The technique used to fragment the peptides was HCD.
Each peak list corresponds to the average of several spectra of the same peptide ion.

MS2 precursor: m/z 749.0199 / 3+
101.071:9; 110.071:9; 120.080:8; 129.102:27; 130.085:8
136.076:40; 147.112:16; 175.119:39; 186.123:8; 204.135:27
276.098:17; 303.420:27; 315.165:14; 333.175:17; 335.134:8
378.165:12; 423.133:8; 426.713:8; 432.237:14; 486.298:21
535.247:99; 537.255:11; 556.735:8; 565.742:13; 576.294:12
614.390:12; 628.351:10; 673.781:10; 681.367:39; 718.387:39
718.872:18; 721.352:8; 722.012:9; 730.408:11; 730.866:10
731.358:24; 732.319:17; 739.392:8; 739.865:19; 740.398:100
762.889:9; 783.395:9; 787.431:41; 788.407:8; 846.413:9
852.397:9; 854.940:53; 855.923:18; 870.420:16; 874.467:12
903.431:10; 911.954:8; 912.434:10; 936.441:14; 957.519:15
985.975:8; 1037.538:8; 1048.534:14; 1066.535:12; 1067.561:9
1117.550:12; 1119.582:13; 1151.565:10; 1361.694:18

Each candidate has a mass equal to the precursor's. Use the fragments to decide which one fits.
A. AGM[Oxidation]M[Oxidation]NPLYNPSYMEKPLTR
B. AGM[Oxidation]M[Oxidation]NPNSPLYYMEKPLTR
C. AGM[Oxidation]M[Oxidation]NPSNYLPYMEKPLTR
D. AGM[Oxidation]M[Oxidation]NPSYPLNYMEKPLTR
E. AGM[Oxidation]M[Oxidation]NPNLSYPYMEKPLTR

D = AGM[Oxidation]M[Oxidation]NPSYPLNYMEKPLTR. The b and y ions that match come to 9 for A, 9 for B, 10 for C, 14 for D and 9 for E.

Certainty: 99%
Fragment matches: y1 175.119, y4 486.298, y5 614.390, y7 874.467, y8 1037.538, y9 1151.565, y9^2+ 576.294, y11 1361.694, y11^2+ 681.367, y12^2+ 762.889, y14^2+ 854.940, y15^2+ 911.954, b3 276.098, b4 423.133, y3-18^2+ 186.123, y14-17^2+ 846.413, y15-17^2+ 903.431, a2 101.071, imm(Y) 136.076